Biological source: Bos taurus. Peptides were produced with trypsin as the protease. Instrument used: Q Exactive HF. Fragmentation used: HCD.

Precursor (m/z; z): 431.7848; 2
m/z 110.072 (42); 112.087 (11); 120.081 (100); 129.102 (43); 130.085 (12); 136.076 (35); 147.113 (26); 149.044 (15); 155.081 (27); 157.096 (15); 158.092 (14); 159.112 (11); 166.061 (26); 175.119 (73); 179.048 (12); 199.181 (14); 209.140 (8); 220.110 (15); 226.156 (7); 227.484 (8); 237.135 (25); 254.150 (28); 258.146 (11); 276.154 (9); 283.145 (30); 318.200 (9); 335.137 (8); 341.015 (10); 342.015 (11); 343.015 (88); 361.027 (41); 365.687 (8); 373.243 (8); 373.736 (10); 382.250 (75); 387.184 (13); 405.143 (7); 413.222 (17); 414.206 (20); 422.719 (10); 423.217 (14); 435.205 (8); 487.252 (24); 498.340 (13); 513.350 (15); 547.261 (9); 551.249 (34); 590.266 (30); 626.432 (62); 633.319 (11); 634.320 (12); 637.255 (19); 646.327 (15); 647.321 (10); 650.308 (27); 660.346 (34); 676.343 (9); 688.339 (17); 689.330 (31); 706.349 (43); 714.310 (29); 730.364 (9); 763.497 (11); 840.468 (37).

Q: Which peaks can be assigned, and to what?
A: 110.072: H immonium, 112.087: R-17 immonium, 129.102: y1-18, 130.085: y1-17, 147.113: y1, 209.140: a2, 237.135: b2, 373.736: y6-17(2+), 382.250: y6(2+), 513.350: y4, 626.432: y5, 763.497: y6

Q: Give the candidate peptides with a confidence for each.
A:
1) VHLRPLK, good, 95%